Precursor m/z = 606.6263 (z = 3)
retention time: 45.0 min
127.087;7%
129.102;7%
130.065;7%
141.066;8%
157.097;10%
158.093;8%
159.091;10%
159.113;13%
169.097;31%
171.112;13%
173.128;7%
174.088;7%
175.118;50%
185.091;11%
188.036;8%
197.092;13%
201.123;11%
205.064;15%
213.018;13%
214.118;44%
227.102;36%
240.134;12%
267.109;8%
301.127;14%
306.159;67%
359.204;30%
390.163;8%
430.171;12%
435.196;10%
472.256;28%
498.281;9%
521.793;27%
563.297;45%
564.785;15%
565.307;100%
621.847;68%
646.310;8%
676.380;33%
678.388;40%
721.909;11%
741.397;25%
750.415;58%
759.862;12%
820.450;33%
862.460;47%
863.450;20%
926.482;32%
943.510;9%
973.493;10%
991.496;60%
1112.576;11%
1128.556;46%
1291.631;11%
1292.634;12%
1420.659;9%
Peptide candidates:
* VNSPEYHEWLKEMR, 99%
Calculated monoisotopic mass: 1816.8567 Da
Explained intensity: 41%
Bond coverage: 11 of 13
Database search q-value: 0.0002
Protein: Crotonyl-CoA carboxylase/reductase (SAMN04488557_0099, A0A1I7MTN1)
Position in protein: 280-293
Neutral mass: 1816.857 Da
Order not shown by the fragments: V1-N2, S3-P4
Fragment assignments: {"y1-17": 158.093, "immonium W": 159.091, "y1": 175.118, "b2-17": 197.092, "b2": 214.118, "y2": 306.159, "int(PEY)": 390.163, "int(EYH)": 430.171, "y3": 435.196, "y4": 563.297, "y8(2+)": 564.785, "y9(2+)": 646.310, "y5": 676.380, "y6": 862.460, "y7-18": 973.493, "y7": 991.496, "y8": 1128.556, "y9": 1291.631, "y9 M+1": 1292.634, "y10": 1420.659}

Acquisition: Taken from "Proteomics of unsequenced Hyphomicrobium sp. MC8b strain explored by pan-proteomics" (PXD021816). Biological source: Hyphomicrobium sp. MC8b. Conditions of this sample: strain: MC8b; material: cells; medium: mineral minimal medium; time: exponential phase; genome: PRJEB40967. The digesting enzyme was trypsin. For these measurements the instrument was Q Exactive HF.